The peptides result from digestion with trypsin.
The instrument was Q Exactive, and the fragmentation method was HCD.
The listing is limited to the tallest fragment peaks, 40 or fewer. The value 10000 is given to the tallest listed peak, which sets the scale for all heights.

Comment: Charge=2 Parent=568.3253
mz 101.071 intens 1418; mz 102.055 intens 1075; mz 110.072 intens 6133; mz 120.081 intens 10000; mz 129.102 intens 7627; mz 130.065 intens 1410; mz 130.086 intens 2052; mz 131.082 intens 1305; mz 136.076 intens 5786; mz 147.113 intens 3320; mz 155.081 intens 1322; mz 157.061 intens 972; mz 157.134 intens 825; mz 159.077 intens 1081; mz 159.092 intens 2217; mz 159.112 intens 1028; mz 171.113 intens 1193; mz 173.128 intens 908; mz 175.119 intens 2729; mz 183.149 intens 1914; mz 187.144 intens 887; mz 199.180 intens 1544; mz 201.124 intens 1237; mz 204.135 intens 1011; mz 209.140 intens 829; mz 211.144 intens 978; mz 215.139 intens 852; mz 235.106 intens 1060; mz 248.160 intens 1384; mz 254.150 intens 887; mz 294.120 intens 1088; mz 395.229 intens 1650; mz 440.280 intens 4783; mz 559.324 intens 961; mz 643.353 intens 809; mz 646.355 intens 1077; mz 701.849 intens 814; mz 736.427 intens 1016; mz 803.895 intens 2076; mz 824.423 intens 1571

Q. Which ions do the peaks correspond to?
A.
147.113 → y(1)
248.160 → y(2)
395.229 → y(3)
736.427 → y(6)
159.077 → b(2)
129.102 → y(1)-H2O
130.086 → y(1)-NH3
254.150 → b(3)-H2O
131.082 → a(2)
101.071 → Imm-Q
102.055 → Imm-E
120.081 → Imm-F

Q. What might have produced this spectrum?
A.
  GTLQEVIFTK (confidence 90%)